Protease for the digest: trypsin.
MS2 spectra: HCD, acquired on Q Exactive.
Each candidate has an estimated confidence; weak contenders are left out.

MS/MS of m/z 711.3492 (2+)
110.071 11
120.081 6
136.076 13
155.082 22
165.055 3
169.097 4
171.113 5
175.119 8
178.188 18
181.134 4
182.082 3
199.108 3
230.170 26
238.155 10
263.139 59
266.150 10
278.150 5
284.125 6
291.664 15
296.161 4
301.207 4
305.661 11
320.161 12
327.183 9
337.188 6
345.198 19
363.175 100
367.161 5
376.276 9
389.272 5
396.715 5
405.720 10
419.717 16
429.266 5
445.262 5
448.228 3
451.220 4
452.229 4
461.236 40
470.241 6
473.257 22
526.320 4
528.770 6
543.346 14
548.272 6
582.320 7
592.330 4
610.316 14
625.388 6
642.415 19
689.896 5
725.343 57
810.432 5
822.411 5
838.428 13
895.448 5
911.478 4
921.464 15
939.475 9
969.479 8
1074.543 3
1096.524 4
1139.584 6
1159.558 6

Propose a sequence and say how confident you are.
(+229.16)-DQHDLTYGPF
Match probability: 99%

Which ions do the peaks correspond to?
263.139 [y(2)], 320.161 [y(3)], 345.198 [b(1)], 473.257 [b(2)], 610.316 [b(3)], 725.343 [b(4)], 838.428 [b(5)], 419.717 [b(5) 2+], 939.475 [b(6)], 470.241 [b(6) 2+], 1159.558 [b(8)], 921.464 [b(6)-H2O], 461.236 [b(6)-H2O 2+], 445.262 [a(2)], 582.320 [a(3)], 810.432 [a(5)], 911.478 [a(6)], 155.082 [internal GP], 110.071 [immonium H], 120.081 [immonium F], 136.076 [immonium Y], 230.170 [tag ion]